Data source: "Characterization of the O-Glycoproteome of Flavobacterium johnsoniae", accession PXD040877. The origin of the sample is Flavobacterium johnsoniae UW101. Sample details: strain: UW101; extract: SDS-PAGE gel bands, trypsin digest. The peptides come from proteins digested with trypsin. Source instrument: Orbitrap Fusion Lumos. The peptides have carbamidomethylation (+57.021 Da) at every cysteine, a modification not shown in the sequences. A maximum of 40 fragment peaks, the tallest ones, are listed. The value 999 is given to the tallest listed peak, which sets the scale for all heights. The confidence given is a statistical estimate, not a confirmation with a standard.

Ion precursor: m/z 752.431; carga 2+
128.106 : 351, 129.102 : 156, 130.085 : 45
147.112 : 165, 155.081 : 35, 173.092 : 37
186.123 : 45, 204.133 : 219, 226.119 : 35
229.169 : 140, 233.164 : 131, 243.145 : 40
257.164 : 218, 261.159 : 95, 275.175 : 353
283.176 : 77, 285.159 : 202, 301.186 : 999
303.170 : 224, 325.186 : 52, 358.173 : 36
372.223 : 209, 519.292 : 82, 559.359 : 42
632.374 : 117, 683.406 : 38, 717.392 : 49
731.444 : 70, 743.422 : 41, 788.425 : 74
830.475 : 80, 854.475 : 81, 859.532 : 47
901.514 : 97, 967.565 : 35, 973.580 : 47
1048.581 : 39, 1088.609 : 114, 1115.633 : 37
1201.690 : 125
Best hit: [Acetyl]-LFLDNKVLFAPGK
Confidence in the match: fairly high
Mods: acetylation on the N-terminus
Calculated monoisotopic mass: 1502.8497 Da
Cleavages seen: 11 of 12
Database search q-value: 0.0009
From protein: Glutamate dehydrogenase (Fjoh_0708, A5FM33)
Species: Flavobacterium johnsoniae
Neutral mass: 1502.847 Da
Residues the ladder does not order: L1-F2
Explained peaks: 128.106 is a1, 129.102 is y1-H2O, 130.085 is y1-NH3, 147.112 is y1, 155.081 is internal PG, 186.123 is y2-H2O, 204.133 is y2, 226.119 is internal APG, 233.164 is internal FL-CO, 243.145 is internal NK, 261.159 is internal FL, 275.175 is a2, 283.176 is y3-H2O, 285.159 is b2-H2O, 301.186 is y3, 303.170 is b2, 358.173 is internal DNK, 372.223 is y4, 519.292 is y5, 632.374 is y6, 731.444 is y7, 743.422 is parent-H2O 2+, 854.475 is b7-H2O, 859.532 is y8, 967.565 is b8-H2O, 973.580 is y9, 1088.609 is y10, 1201.690 is y11